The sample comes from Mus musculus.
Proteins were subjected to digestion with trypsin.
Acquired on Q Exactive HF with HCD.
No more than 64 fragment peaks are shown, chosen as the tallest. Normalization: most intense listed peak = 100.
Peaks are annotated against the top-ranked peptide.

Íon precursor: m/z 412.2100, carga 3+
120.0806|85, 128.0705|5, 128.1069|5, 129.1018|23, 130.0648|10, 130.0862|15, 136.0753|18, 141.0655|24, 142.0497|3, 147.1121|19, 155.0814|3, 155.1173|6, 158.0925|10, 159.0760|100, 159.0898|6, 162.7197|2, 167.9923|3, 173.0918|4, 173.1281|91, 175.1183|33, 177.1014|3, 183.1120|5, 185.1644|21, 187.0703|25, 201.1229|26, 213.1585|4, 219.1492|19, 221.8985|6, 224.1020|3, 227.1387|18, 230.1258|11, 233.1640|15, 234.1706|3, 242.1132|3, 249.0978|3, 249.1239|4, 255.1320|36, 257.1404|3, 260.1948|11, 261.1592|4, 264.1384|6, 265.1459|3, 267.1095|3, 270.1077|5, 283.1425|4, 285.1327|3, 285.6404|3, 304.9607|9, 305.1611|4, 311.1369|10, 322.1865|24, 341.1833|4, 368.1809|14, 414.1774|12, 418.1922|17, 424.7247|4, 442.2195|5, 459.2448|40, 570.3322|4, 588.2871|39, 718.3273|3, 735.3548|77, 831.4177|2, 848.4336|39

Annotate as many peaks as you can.
120.0806 -> Imm-F, 155.0814 -> int. AT-H2O, 158.0925 -> y1-NH3, 159.0760 -> a2, 173.0918 -> int. AT, 173.1281 -> int. TV-CO, 175.1183 -> y1, 183.1120 -> int. TV-H2O, 185.1644 -> int. VI-CO, 187.0703 -> b2, 201.1229 -> int. TV, 213.1585 -> int. VI, 230.1258 -> y3(2+), 233.1640 -> int. IF-CO, 249.0978 -> int. EH-H2O, 257.1404 -> int. HF-CO, 261.1592 -> int. IF, 267.1095 -> int. EH, 270.1077 -> b3-H2O, 285.1327 -> int. HF, 285.6404 -> y4-H2O(2+), 305.1611 -> y2-NH3, 322.1865 -> y2, 368.1809 -> y5(2+), 414.1774 -> int. FEH, 424.7247 -> y6(2+), 442.2195 -> y3-NH3, 459.2448 -> y3, 588.2871 -> y4, 718.3273 -> y5-NH3, 735.3548 -> y5, 831.4177 -> y6-NH3, 848.4336 -> y6

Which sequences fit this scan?
DATVIFEHFR
Certainty: firm

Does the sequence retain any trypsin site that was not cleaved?
Zero.

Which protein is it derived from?
Testis-expressed protein 15 (Tex15, F8VPN2), residues 30 to 39.

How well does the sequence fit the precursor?
Compared with the calculated m/z (412.2120), the error amounts to -4.9 ppm.